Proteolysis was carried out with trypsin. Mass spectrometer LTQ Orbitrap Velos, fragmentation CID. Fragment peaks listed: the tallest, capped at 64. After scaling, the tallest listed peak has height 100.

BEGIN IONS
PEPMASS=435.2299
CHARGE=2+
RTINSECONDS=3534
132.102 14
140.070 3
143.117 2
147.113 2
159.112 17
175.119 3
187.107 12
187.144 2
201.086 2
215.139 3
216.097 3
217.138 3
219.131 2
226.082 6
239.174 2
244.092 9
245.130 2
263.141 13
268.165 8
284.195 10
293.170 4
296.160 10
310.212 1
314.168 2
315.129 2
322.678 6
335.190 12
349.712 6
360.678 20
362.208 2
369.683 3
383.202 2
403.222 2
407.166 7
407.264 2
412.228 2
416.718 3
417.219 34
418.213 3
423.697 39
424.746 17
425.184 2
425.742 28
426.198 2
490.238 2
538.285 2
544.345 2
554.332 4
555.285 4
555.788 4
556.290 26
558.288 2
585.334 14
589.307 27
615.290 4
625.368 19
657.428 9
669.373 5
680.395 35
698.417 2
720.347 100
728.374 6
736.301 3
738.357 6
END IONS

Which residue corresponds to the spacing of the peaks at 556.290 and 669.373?
The difference is 113.083, which corresponds to leucine or isoleucine (L/I), residue mass 113.084.

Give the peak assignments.
y1 = 132.10; b2 = 201.09; y2-H2O = 245.13; y2 = 263.14; b3-H2O = 296.16; b3 = 314.17; y6 2+ = 335.19; b7-H2O 2+ = 360.68; y3 = 362.21; b7 2+ = 369.68; b5-H2O = 490.24; y5 = 556.29; b6-H2O = 589.31; y6 = 669.37; b7-H2O = 720.35; b7 = 738.36

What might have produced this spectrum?
EAIGHVML - 98%

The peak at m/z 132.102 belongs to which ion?
The signal at m/z 132.102 corresponds to y1, namely the last residue (L), charge 1+.

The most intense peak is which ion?
The annotation at m/z 720.347 is b7-H2O, which stands for the first 7 residues (EAIGHVM), charge 1+ after loss of water.

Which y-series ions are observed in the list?
y1, y2, y3, y5 and y6.

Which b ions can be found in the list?
b2, b3 and b7.